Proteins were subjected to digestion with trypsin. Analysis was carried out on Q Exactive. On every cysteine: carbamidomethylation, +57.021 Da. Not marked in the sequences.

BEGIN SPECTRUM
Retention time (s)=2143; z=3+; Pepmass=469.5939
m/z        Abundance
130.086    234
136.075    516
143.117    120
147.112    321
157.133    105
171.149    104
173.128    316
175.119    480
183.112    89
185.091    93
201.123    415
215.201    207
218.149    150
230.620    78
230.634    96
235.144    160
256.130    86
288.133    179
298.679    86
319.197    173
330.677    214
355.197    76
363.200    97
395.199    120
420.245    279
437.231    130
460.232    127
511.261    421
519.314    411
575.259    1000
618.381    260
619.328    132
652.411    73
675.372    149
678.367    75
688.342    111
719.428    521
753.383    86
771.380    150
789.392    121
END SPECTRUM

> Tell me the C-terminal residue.
Lysine, K.

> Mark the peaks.
147.112: y1+ +K | 218.149: y2+ +A | 319.197: y3+ +T | 420.245: y4+ +T | 519.314: y5+ +V | 618.381: y6+ +V | 719.428: y7+ +T | 460.232: b4+ | 230.620: b4++ | 575.259: b5+ +D | 288.133: b5++ | 688.342: b6+ +I | 789.392: b7+ +T | 395.199: b7++ | 130.086: y1-NH3+ | 201.123: y2-NH3+ | 511.261: b5-CH4SO+ | 771.380: b7-H2O+

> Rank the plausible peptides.
* VRGM[+15.9949]DITVVTTAK (prob. 99%)